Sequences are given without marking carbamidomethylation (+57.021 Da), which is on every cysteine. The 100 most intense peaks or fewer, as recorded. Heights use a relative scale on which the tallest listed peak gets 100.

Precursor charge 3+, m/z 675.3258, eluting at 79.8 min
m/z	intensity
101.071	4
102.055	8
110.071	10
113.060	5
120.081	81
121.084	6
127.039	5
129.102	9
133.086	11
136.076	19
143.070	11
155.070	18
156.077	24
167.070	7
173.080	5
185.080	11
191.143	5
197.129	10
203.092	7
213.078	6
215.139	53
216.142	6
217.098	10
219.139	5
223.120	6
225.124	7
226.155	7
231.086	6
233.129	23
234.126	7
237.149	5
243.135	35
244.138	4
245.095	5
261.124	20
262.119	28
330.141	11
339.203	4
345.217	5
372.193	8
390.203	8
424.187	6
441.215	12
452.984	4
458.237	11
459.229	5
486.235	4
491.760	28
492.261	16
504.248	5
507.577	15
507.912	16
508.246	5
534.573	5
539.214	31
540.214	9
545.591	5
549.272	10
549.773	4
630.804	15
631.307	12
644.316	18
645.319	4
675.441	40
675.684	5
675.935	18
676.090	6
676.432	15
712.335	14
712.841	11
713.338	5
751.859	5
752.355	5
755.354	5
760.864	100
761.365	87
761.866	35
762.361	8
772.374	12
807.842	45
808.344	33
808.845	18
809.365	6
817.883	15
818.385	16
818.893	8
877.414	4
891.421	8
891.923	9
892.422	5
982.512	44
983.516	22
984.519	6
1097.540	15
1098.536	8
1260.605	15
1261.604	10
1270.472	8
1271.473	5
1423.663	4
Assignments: y12++ = 760.864 | y12++ 13C = 761.365 | Imm-F = 120.081 | a2 = 215.139 | y8 = 982.512 | y12++ 13C2 = 761.866 | b2 = 243.135 | PYYD internal = 539.214 | y8++ = 491.760 | FN internal = 262.119 | y1 = 156.077 | PY-CO internal = 233.129 | y8 13C = 983.516 | PY internal = 261.124 | Imm-Y = 136.076 | y5 = 644.316 | y13++ 13C = 818.385 | y8++ 13C = 492.261 | y10++ = 630.804 | y10 = 1260.605 | y13++ = 817.883 | y9 = 1097.540 | y11++ = 712.335 | y10++ 13C = 631.307 | y4-NH3 = 441.215 | y6 = 772.374 | y4 = 458.237 | y3 = 330.141 | y11++ 13C = 712.841 | y10 13C = 1261.604 | y9++ = 549.272 | Imm-H = 110.071 | PYYD internal 13C = 540.214 | y12++ 13C3 = 762.361 | y9 13C = 1098.536 | b3-H2O = 372.193 | a1 = 102.055 | b3 = 390.203 | y13++ 13C2 = 818.893 | FN-CO internal = 234.126 | b2-H2O = 225.124 | y8 13C2 = 984.519 | y13-NH3++ = 809.365 | PYY internal = 424.187 | a2 13C = 216.142 | Imm-F 13C = 121.084 | y12-H2O++ = 751.859 | y6-NH3 = 755.354 | y13+++ = 545.591 | y12-H2O++ 13C = 752.355 | b4 = 504.248 | y11++ 13C2 = 713.338 | y5 13C = 645.319 | b4-H2O = 486.235 | PLQ internal = 339.203 | Imm-Q = 101.071 | y9++ 13C = 549.773 | y11 = 1423.663 | b2 13C = 244.138
Best candidate: ELFNPYYDPLQWKSSH
Certainty: firm, 99%
Alternative assignments: none close
Calculated mass: 2022.9476 Da | Precursor mass error: +3.9 ppm | Cleavages seen: 12 of 15 | Protein: Secretogranin-1 (CHGB, P05060) | Protein positions: 520-535

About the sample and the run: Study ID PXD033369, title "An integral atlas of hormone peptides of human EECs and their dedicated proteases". Sample from Homo sapiens. Recorded for this sample: genotype: CPE knockout. The peptides were analyzed without enzymatic digestion. Data acquired on Orbitrap Exploris 480.